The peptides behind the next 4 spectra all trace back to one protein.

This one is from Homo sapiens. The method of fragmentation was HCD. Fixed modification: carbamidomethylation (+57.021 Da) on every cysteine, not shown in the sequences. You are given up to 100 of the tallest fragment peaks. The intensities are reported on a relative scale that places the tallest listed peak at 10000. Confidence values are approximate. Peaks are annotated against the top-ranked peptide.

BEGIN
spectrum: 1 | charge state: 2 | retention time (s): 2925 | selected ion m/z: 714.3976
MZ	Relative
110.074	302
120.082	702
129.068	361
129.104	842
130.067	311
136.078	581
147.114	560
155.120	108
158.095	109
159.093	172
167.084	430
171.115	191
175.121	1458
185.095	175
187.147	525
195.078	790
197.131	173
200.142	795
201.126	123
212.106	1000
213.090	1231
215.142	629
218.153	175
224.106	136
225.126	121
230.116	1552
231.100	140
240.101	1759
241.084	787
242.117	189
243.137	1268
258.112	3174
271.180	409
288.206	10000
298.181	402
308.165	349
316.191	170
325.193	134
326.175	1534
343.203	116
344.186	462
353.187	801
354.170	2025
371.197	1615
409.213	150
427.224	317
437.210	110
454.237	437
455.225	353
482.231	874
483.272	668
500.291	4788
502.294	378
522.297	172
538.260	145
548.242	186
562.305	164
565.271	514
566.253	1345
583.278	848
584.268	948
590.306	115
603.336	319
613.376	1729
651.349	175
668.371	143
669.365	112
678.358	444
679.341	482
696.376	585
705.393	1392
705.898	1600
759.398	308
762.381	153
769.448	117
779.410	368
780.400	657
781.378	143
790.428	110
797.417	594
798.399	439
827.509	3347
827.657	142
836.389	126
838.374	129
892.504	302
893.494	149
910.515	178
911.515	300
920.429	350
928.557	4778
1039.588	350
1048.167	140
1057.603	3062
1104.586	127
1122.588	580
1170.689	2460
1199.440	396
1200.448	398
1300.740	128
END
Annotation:
y1 175.121
y2 288.206
y4 500.291
y5 613.376
y7 827.509
y8 928.557
y9 1057.603
y10 1170.689
b2 258.112
b3 371.197
y1-NH3 158.095
y2-NH3 271.180
y9-H2O 1039.588
b2-H2O 240.101
b2-NH3 241.084
b3-H2O 353.187
b3-NH3 354.170
b4-H2O 482.231
b5-H2O 583.278
b5-NH3 584.268
b7-H2O 797.417
b7-NH3 798.399
b10-H2O 1122.588
a2 230.116
a3 343.203
p-H2O++ 705.393
int. PD-CO 185.095
int. TI-CO 187.147
int. TI-H2O 197.131
int. PD 213.090
int. TI 215.142
int. EL-H2O 225.126
int. ET 231.100
int. EL 243.137
int. TIT-H2O 298.181
int. TIT 316.191
int. IPD 326.175
int. LET 344.186
int. TIPD 427.224
p-H2O++ isotope 705.898
Possible sequences:
  QELETITIPDLR (99%)

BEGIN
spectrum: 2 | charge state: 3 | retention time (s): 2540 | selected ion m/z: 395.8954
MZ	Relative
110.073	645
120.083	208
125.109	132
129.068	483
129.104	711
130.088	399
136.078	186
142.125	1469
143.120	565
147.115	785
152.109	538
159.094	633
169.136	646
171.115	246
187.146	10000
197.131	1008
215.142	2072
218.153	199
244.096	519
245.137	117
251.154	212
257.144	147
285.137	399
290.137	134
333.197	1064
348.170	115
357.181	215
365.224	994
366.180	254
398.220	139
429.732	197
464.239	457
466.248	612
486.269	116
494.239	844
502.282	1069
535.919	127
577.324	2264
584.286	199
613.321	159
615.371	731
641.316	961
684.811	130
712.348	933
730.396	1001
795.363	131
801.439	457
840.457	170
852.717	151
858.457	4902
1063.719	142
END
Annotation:
y1 147.115
y2 218.153
y3 365.224
y4 502.282
y5 615.371
y6 730.396
y7 801.439
y8 858.457
y8++ 429.732
y9++ 486.269
b2 215.142
y1-H2O 129.104
y1-NH3 130.088
y8-H2O 840.457
b2-H2O 197.131
a2 187.146
int. GA 129.068
int. IG-CO 143.120
int. IG 171.115
int. GAD 244.096
int. LH 251.154
int. HF-CO 257.144
int. HF 285.137
int. IGAD 357.181
int. DLH 366.180
int. LHF 398.220
imm H 110.073
imm F 120.083
Possible sequences:
  LTIGADLHFAK (99%)

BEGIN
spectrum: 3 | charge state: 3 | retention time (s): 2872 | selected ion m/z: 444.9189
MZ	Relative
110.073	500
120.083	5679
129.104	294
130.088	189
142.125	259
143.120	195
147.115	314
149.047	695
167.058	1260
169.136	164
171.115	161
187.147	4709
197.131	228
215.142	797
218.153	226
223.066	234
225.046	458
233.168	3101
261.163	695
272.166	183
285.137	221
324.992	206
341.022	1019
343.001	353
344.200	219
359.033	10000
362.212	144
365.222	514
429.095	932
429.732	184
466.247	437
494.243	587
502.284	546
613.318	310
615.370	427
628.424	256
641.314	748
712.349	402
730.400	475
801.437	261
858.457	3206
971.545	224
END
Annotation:
y1 147.115
y2 218.153
y3 365.222
y4 502.284
y5 615.370
y6 730.400
y7 801.437
y8 858.457
y8++ 429.732
y9 971.545
b2 261.163
b3 362.212
y1-H2O 129.104
y1-NH3 130.088
b3-H2O 344.200
a2 233.168
int. IG-CO 143.120
int. IG 171.115
int. LT-CO 187.147
int. LT-H2O 197.131
int. LT 215.142
int. TIG 272.166
int. HF 285.137
imm H 110.073
imm F 120.083
Possible sequences:
  FLTIGADLHFAK (99%)

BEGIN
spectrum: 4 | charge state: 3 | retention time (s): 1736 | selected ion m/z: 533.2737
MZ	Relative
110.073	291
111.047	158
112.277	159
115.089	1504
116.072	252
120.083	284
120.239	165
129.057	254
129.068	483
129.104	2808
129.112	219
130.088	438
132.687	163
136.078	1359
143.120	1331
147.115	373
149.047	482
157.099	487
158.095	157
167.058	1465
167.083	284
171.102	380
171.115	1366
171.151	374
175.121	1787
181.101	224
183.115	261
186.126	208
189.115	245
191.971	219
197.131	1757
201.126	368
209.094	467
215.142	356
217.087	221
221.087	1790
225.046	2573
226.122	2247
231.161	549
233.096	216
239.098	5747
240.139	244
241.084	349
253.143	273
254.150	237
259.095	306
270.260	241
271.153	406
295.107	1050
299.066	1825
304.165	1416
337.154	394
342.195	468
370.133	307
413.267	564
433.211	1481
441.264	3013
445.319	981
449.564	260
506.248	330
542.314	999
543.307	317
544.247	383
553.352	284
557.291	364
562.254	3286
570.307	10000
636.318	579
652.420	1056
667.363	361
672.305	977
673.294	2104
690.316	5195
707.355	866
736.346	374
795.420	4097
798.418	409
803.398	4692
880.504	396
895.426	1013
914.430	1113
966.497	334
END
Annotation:
y1 175.121
y2 304.165
y3 433.211
y4 562.254
y5 690.316
y6 803.398
b2 271.153
b2++ 136.078
b3 342.195
b4 441.264
b5 570.307
b6 667.363
b7 795.420
y1-NH3 158.095
y4-H2O 544.247
y5-H2O 672.305
y5-NH3 673.294
y7-NH3 914.430
y8-NH3++ 506.248
b2-H2O 253.143
a4 413.267
a5 542.314
int. AV-CO 143.120
int. AV 171.115
int. PQ 226.122
int. EE-H2O 241.084
int. EE 259.095
Possible sequences:
  NRAVEPQLQEEER (99%)

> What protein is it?
Phospholipid transfer protein (PLTP, P55058).

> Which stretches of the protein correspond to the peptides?
QELETITIPDLR (44-55), NRAVEPQLQEEER (250-262), FLTIGADLHFAK (455-466), LTIGADLHFAK (456-466).

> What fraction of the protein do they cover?
8% (37 of 493 residues).